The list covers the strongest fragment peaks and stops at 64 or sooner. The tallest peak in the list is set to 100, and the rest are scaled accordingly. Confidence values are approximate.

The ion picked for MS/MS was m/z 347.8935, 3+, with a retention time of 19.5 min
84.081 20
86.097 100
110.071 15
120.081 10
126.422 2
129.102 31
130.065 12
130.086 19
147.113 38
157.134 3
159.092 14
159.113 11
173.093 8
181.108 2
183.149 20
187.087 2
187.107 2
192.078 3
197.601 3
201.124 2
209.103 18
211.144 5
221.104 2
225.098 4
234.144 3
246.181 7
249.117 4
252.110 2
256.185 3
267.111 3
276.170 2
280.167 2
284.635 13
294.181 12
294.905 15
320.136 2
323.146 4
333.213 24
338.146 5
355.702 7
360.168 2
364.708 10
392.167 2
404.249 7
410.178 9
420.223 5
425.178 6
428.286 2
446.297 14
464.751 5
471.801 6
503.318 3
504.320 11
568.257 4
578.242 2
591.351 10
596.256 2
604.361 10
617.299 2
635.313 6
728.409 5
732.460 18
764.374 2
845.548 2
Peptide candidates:
1. VPIKTVGLSK - 0.99
Modified residues: none | Monoisotopic mass: 1040.6594 Da | Matched intensity: 44% | Bonds covered: 8 of 9 | Protein: alcohol dehydrogenase (SMACR_02442, A0A8S8ZTK0) | Location: 321-330 | Species: Sordaria macrospora | Neutral mass: 1040.659 Da | Residues whose order the peaks leave open: G7-L8
Assigned peaks:
84.081 20 imm. K-NH3
86.097 100 imm. L/I
110.071 15 ?
120.081 10 ?
126.422 2 ?
129.102 31 y1-H2O
130.065 12 ?
130.086 19 y1-NH3
147.113 38 y1
157.134 3 ?
159.092 14 ?
159.113 11 ?
173.093 8 ?
181.108 2 ?
183.149 20 ?
187.087 2 ?
187.107 2 ?
192.078 3 ?
197.601 3 ?
201.124 2 ?
209.103 18 ?
211.144 5 b4-NH3 2+
221.104 2 ?
225.098 4 ?
234.144 3 y2
246.181 7 ?
249.117 4 ?
252.110 2 ?
256.185 3 ?
267.111 3 ?
276.170 2 ?
280.167 2 ?
284.635 13 ?
294.181 12 ?
294.905 15 ?
320.136 2 ?
323.146 4 ?
333.213 24 ?
338.146 5 ?
355.702 7 ?
360.168 2 ?
364.708 10 ?
392.167 2 ?
404.249 7 y4
410.178 9 ?
420.223 5 ?
425.178 6 ?
428.286 2 ?
446.297 14 ?
464.751 5 ?
471.801 6 y9 2+
503.318 3 y5
504.320 11 ?
568.257 4 ?
578.242 2 ?
591.351 10 ?
596.256 2 ?
604.361 10 y6
617.299 2 ?
635.313 6 ?
728.409 5 ?
732.460 18 y7
764.374 2 ?
845.548 2 y8
Probably co-isolated: AHNSWLSVK/3 at m/z 347.85, with b2 209.103, y2 246.181, b3 323.146, y3 333.213, b4 410.178, y4 446.297, b5 596.256

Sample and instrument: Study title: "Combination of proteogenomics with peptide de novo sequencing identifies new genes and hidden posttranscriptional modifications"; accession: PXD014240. Sample: Sordaria macrospora. Conditions of this sample: strain: R19027 (wild type); genotype: wild type; genome: PRJNA391581; material: mycelium; time: 7 days; medium: BMM liquid medium; method: trypsin digestion, pH 8. Proteolytic enzyme: trypsin.